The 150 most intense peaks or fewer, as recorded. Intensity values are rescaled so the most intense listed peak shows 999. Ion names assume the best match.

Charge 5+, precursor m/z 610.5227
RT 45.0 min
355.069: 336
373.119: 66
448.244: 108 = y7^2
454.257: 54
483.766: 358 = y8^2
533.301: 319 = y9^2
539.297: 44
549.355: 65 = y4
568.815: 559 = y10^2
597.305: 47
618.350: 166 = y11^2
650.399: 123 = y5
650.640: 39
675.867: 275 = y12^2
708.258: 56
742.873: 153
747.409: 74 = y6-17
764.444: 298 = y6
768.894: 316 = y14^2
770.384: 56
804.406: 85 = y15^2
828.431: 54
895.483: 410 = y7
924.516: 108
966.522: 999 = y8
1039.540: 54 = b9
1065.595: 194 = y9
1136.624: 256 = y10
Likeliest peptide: SLEPQNLKELTSTAGEDVAVAMNTFVKR, probability 90%
Mods: none
Precursor error: +5.7 ppm
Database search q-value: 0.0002
Neutral mass: 3047.577 Da
Order not shown by the fragments: S1-E9, L10-T13, G15-E16, F25-R28

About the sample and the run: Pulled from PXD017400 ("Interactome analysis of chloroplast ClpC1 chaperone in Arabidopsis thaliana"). Sample species: Arabidopsis thaliana. Conditions of this sample: material: rosette leaf, StrepTactin affinity eluate. The peptides come from proteins digested with trypsin. Instrument: Q Exactive.